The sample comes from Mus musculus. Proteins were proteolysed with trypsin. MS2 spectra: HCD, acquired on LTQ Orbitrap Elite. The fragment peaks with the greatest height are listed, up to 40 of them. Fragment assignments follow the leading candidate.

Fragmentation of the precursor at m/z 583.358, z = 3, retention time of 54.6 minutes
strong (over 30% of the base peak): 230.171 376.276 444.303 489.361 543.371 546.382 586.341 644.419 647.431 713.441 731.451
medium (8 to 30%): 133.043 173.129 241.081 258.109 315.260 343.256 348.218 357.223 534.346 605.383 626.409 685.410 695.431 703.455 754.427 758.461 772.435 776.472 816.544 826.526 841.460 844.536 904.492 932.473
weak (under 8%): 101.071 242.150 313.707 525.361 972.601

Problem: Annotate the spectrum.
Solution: 376.276: y(1) | 731.451: b(5) | 713.441: b(5)-H2O | 546.382: y(3) | 230.171: intact tag | 444.303: b(2) | 644.419: b(4) | 647.431: y(4) | 543.371: b(3) | 489.361: y(2) | 343.256: b(1) | 626.409: b(4)-H2O | 776.472: y(5) | 844.536: b(6) | 826.526: b(6)-H2O | 703.455: a(5) | 315.260: a(1) | 258.109: QE internal | 816.544: a(6) | 758.461: y(5)-H2O | 972.601: b(7) | 101.071: Q immonium | 525.361: b(3)-H2O | 242.150: LQ internal

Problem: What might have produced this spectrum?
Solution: (tmt)-LTVTSLQETGLK(tmt) (prob. 0.99)
Likely co-fragmented peptide: (tmt)-LGGEVSC(cam)LVAGTK(tmt), 3+, precursor 583.67. Ions: 534.346: y(3) | 586.341: b(4) | 605.383: y(4) | 685.410: b(5) | 932.473: b(7)